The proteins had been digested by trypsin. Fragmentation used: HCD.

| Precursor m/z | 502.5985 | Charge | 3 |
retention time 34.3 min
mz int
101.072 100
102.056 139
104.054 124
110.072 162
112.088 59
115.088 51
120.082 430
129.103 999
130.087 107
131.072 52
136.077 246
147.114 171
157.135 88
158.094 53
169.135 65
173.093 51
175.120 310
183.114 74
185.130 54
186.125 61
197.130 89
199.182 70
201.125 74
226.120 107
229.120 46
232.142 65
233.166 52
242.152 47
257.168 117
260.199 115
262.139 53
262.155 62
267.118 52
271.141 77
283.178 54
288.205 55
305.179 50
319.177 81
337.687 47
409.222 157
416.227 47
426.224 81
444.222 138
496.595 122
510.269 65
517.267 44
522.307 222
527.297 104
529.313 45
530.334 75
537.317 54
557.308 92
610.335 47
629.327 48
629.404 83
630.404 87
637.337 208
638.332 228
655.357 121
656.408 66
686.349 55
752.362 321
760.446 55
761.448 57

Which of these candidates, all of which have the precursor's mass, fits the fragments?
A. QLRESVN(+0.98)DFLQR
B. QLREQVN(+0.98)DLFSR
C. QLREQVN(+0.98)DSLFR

Chosen: B (QLREQVN(+0.98)DLFSR). b and y ions matched to peaks: 3 for A, 10 for B and 8 for C.

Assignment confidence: 0.99
Annotated peaks: 101.072 a1, 102.056 Imm-E, 112.088 Imm-R-NH3, 120.082 Imm-F, 158.094 y1-NH3, 175.120 y1, 242.152 b2, 262.155 y2, 319.177 b5-H2O²⁺, 409.222 y3, 426.224 y7²⁺, 496.595 precursor-H2O³⁺, 510.269 b4-NH3, 522.307 y4, 527.297 b4, 637.337 y5, 638.332 b5-NH3, 655.357 b5, 752.362 y6